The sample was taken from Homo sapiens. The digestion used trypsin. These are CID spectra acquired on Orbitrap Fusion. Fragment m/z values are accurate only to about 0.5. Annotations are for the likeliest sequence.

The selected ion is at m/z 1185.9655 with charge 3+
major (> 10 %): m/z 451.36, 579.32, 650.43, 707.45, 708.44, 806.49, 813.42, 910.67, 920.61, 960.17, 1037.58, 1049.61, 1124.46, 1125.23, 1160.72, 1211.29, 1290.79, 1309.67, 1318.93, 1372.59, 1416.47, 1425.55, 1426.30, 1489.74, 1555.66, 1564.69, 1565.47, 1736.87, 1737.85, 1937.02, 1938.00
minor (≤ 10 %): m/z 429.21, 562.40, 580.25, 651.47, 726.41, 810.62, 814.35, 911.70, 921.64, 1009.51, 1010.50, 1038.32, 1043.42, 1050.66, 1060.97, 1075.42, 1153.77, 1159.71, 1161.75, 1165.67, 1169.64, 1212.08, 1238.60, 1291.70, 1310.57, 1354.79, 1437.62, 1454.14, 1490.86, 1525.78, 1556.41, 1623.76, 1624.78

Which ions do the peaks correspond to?
mz,ion
429.21,b4
451.36,y1
562.40,y2-NH3
579.32,y2
580.25,y2+i
650.43,y3
651.47,y3+i
707.45,y4
708.44,y4+i
726.41,b7
806.49,y5
810.62,y12^2
813.42,b8
814.35,b8+i
910.67,y14^2 or b19-H2O^2
920.61,y6
921.64,y6+i
960.17,b20-H2O^2
1009.51,b10
1049.61,y7
1050.66,y7+i
1124.46,y19^2
1160.72,y8-NH3
1161.75,y8-NH3+i
1238.60,b12
1290.79,y9
1309.67,b13
1310.57,b13+i
1318.93,b26^2
1372.59,y24^2
1425.55,b28^2
1437.62,b15
1489.74,b30^2
1564.69,y28^2
1623.76,b17
1624.78,b17+i
1736.87,b18
1737.85,b18+i
1937.02,b20
1938.00,b20+i

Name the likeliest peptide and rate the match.
EEAVPEASPVTQAGASVITVETVIQENVGAQK[+304.2071]
Chance of being right: 0.99
Other candidates: none

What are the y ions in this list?
y1, y2, y3, y4, y5, y6, y7, y9, y12, y19, y24 and y28.

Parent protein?
Band 4.1-like protein 2 (EPB41L2, O43491), residues 791 to 822.

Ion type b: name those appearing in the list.
b4, b7, b8, b10, b12, b13, b15, b17, b18, b20, b26, b28 and b30.